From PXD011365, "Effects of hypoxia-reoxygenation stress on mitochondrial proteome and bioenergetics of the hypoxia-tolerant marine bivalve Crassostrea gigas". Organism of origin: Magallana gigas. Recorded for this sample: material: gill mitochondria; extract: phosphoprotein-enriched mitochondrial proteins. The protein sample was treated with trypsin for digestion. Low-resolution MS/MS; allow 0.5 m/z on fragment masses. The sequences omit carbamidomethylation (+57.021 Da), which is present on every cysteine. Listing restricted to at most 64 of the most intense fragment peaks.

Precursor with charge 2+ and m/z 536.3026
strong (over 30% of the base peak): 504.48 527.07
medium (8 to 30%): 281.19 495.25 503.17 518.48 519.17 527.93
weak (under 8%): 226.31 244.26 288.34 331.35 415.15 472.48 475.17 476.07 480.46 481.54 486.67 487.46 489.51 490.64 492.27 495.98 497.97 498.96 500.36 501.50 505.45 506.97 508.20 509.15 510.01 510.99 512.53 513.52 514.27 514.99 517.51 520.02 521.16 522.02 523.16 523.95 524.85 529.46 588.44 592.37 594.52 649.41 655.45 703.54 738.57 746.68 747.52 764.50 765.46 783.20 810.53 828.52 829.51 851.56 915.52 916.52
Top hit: RPLINM[Oxidation]SPK, 0.95
Modifications: oxidation on M6
Calculated monoisotopic mass: 1070.5907 Da
Precursor error: -0.0 ppm
Precursor neutral mass: 1070.591 Da
Order not shown by the fragments: P2-I4, N5-S7, P8-K9
Assigned peaks:
  244.26 y2
  480.46 b4
  527.07 prec-18(2+)
  828.52 b7
  829.51 b7 iso1
  915.52 y8
  916.52 y8 iso1